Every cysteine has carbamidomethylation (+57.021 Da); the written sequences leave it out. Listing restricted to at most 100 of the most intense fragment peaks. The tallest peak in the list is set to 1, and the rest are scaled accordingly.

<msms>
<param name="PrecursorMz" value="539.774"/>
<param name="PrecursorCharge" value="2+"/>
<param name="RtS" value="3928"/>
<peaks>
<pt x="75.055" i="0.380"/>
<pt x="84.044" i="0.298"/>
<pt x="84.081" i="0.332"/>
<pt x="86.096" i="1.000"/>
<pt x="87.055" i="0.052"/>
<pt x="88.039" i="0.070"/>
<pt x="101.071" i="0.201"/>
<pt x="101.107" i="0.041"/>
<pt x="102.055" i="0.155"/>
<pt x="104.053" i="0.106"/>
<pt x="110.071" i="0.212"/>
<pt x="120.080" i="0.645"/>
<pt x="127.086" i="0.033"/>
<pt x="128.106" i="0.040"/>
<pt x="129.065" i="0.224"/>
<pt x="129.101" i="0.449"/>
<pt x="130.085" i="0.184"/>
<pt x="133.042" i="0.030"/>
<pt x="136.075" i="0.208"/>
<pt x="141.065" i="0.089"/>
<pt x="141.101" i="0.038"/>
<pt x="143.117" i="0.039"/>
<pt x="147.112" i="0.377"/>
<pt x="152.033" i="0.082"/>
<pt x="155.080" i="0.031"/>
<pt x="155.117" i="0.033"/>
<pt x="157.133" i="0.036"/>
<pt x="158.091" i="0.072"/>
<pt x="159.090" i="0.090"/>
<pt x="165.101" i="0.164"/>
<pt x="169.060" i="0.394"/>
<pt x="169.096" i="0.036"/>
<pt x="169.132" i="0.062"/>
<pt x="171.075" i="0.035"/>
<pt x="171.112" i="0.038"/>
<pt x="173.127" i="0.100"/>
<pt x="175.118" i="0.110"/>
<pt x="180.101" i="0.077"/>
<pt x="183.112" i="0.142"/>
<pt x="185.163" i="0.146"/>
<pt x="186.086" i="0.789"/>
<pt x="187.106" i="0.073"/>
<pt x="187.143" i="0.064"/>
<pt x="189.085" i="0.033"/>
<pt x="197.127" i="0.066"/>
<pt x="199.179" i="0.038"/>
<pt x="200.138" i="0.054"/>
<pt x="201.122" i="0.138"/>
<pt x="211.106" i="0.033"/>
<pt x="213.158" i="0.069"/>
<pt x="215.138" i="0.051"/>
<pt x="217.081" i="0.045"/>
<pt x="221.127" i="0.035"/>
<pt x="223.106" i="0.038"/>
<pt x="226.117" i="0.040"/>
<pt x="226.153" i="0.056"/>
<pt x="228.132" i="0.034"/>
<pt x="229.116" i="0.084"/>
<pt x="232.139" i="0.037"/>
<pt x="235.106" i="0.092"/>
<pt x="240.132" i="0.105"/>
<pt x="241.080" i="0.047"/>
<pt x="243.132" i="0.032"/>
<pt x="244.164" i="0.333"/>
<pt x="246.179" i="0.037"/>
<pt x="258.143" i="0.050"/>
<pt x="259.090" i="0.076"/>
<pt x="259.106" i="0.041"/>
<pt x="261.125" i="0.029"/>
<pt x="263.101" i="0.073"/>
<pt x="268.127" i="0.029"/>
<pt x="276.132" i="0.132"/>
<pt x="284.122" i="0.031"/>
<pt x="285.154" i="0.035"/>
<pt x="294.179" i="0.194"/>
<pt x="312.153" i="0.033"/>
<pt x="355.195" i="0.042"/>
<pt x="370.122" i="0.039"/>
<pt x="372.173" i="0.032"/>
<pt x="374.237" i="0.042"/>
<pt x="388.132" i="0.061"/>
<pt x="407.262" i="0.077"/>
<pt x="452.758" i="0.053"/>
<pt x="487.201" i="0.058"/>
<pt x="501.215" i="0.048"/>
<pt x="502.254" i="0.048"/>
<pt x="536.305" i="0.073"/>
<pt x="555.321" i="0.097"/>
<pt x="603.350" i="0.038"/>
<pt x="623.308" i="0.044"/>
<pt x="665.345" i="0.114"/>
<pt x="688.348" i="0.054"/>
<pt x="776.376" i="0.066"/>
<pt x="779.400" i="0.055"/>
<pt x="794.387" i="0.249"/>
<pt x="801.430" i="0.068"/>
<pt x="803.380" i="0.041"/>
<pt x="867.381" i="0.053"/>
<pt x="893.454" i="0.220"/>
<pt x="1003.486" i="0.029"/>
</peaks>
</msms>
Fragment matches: y1 147.112, y2 294.179, y3 407.262, y4 536.305, y5 665.345, y6 794.387, y7 893.454, b2 186.086, b3 285.154, y1-H2O 129.101, y1-NH3 130.085, y6-H2O 776.376, y8-H2O++ 502.254, b2-NH3 169.060, b3-NH3 268.127, a2 158.091, internal EEE-H2O 370.122, internal EEL 372.173, internal EEE 388.132, internal VEEE 487.201, internal EEEL 501.215, Imm-E-H2O 84.044, Imm-K-NH3 84.081, Imm-L/I 86.096, Imm-Q 101.071, Imm-K 101.107, Imm-E 102.055, Imm-F 120.080
Call: GQVEEELFK (confidence 0.99)
Mods: none
Formula: C48H75N11O17
Bonds covered: 7 of 8
Source protein: Plectin b (LOC115567390, A0A671WSJ2)
Position in protein: 2269-2277
Species: Sparus aurata
Neutral mass: 1077.533 Da
Stretches of unproven order: G1-Q2

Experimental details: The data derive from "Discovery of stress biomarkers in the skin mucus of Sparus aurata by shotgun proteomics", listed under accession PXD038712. The analysed material came from Sparus aurata. Sample conditions: material: skin mucus; treatment: repeated net-handling. Digestion protease: trypsin. Spectra were acquired on Q Exactive.